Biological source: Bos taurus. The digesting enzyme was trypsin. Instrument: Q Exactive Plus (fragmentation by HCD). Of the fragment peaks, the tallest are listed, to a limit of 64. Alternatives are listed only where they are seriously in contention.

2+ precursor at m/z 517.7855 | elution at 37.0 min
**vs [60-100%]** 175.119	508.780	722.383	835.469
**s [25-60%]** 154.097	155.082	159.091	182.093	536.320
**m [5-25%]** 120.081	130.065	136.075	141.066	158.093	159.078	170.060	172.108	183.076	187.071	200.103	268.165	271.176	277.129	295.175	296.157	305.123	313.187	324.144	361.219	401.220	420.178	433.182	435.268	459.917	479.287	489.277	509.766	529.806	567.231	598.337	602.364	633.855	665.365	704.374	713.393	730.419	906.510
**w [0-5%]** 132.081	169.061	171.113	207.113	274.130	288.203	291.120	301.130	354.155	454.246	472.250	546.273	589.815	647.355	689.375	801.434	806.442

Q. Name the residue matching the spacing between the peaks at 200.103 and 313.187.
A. The gap equals 113.084 and corresponds to leucine or isoleucine (L/I), which has a residue mass of 113.084.

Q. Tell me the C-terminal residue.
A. Arginine, i.e. R.

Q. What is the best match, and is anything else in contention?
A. QALGETFIR - 0.99

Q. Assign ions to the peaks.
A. y1 at 175.119, y2 at 288.203, y3 at 435.268, y4 at 536.320, y5 at 665.365, y6 at 722.383, y7 at 835.469, y8 at 906.510, b2 at 200.103, b3 at 313.187, y1-NH3 at 158.093, y2-NH3 at 271.176, y5-H2O at 647.355, y6-H2O at 704.374, b2-H2O at 182.093, b2-NH3 at 183.076, b3-H2O at 295.175, a2 at 172.108, precursor-H2O^2 at 508.780, GE-CO internal at 159.078, GE-H2O internal at 169.061, LG internal at 171.113, GE internal at 187.071, F immonium at 120.081

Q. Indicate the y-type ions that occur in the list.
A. y1, y2, y3, y4, y5, y6, y7 and y8.

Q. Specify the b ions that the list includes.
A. b2 and b3.

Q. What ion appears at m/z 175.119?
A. Ion: y1. m/z: 175.119. Corresponds to the last residue (R), charge 1+.